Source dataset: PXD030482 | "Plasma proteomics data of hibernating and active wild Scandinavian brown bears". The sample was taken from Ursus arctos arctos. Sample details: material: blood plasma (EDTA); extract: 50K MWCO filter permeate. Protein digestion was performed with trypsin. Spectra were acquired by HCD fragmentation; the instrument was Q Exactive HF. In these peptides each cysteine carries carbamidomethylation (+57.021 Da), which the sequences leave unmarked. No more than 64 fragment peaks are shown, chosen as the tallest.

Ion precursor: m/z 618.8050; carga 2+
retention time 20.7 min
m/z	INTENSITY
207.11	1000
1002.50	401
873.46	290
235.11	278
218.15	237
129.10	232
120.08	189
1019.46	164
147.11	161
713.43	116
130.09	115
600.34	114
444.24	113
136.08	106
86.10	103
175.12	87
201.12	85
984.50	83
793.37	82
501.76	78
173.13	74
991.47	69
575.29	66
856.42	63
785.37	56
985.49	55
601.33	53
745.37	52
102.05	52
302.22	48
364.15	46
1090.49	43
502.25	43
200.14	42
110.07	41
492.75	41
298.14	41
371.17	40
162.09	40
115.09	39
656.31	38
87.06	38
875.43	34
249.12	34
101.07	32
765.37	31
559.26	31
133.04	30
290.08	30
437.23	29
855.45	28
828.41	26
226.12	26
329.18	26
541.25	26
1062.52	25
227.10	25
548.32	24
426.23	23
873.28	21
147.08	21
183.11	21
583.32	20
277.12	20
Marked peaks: 86.10: imm(L/I), 102.05: imm(E), 120.08: imm(F), 129.10: y1-H2O, 130.09: y1-NH3, 133.04: imm(C(cam)), 147.11: y1, 200.14: y2-H2O, 201.12: y2-NH3, 207.11: a2, 218.15: y2, 227.10: int PE, 235.11: b2, 249.12: int FE-CO, 277.12: int FE, 290.08: int EC, 298.14: int PEA, 329.18: y3-H2O, 364.15: b3, 426.23: y4-H2O, 437.23: y7(2+), 444.24: y4, 492.75: y8-H2O(2+), 501.76: y8(2+), 559.26: int ECLR, 575.29: y9(2+), 583.32: y5-NH3, 600.34: y5, 713.43: y6, 765.37: a6, 793.37: b6, 855.45: y7-H2O, 873.46: y7, 984.50: y8-H2O, 1002.50: y8, 1019.46: b8, 1090.49: b9
Candidate peptides:
- SFECLRPEAK: 99%
Mass error: -1.1 ppm | Matched intensity: 79% | Bond coverage: 8 of 9 | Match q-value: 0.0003 | Residues whose order the peaks leave open: P7-E8